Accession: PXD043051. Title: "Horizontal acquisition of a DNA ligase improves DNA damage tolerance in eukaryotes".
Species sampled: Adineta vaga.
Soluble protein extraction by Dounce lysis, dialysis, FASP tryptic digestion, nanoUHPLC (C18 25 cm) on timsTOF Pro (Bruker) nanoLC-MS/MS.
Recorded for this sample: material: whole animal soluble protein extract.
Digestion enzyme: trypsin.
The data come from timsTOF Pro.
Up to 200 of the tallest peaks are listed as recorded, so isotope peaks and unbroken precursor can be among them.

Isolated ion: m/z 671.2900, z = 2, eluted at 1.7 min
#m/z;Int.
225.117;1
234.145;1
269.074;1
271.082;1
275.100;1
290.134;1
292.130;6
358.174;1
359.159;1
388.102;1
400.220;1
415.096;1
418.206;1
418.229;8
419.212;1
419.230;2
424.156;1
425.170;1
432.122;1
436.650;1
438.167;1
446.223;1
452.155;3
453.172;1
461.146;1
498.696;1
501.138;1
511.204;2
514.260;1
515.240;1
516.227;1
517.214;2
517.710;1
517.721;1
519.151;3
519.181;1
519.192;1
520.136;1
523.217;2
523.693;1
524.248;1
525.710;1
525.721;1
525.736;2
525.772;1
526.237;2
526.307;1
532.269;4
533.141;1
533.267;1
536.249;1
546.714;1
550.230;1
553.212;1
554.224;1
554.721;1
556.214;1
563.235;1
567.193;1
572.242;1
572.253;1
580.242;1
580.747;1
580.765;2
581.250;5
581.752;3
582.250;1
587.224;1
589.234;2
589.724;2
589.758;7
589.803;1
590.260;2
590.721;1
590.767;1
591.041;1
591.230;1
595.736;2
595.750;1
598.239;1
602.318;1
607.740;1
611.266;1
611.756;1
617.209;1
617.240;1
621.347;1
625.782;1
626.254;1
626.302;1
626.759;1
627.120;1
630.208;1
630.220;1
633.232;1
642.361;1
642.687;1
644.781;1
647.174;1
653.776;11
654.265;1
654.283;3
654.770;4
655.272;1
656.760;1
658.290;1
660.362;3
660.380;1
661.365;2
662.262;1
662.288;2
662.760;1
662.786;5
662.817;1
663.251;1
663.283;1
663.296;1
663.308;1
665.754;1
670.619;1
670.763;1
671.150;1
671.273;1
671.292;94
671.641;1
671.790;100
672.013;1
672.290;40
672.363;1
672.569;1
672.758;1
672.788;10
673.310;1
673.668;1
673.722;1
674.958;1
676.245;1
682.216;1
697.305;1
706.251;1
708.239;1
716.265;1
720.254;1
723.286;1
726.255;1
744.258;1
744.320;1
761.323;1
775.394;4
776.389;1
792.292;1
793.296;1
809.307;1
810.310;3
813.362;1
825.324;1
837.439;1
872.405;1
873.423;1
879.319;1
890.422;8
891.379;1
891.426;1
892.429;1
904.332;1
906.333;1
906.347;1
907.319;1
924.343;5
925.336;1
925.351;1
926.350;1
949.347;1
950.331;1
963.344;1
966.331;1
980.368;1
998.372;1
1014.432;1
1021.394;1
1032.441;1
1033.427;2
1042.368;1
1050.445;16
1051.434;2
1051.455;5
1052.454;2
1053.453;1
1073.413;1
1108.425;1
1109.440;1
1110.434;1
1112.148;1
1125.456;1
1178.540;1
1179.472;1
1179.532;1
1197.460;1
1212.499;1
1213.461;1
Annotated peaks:
671.79 parent 2+ isotope
671.29 parent 2+
672.29 parent 2+ 2nd isotope
1050.45 y9
890.42 y8
418.23 y4
589.76 y10 2+
292.13 b2
581.25 y10-NH3 2+
924.34 b7
1051.46 y9 isotope
662.79 parent-NH3 2+
775.39 y7
532.27 y5
810.31 b6
452.16 b3
581.75 y10-NH3 2+ isotope
519.15 internal QC[+57.0215]DD
660.36 y6
1052.45 y9 2nd isotope
511.20 b8 2+
662.29 parent-H2O 2+
526.24 y9 2+ isotope
661.37 y6 isotope
1033.43 y9-NH3
590.26 y10 2+ isotope
517.21 y9-NH3 2+
525.74 y9 2+
589.23 b10-H2O 2+
589.72 b10-NH3 2+
419.23 y4 isotope
275.10 b2-NH3
515.24 y5-NH3
580.75 y10-H2O 2+
567.19 b4
906.33 b7-H2O
400.22 y4-H2O
682.22 b5
1053.45 y9 3rd isotope
1032.44 y9-H2O
642.36 y6-H2O
234.15 y2
663.28 parent-NH3 2+ isotope
907.32 b7-NH3
793.30 b6-NH3
590.77 y10 2+ 2nd isotope
582.25 y10-NH3 2+ 2nd isotope
1021.39 b8
891.43 y8 isotope
872.41 y8-H2O
792.29 b6-H2O
424.16 a3
925.35 b7 isotope
598.24 b10 2+
926.35 b7 2nd isotope
358.17 internal DKN
1108.43 b9
514.26 y5-H2O
Peptide matches: {"YQC[+57.0215]DDKNPSSK": 0.99}
Chemical formula: C54H84N16O22S
Mass error: -0.9 ppm
Bond coverage: 10 of 10
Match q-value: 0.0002
Specificity: one end was not made by the enzyme
Order not fixed by the main ion series: none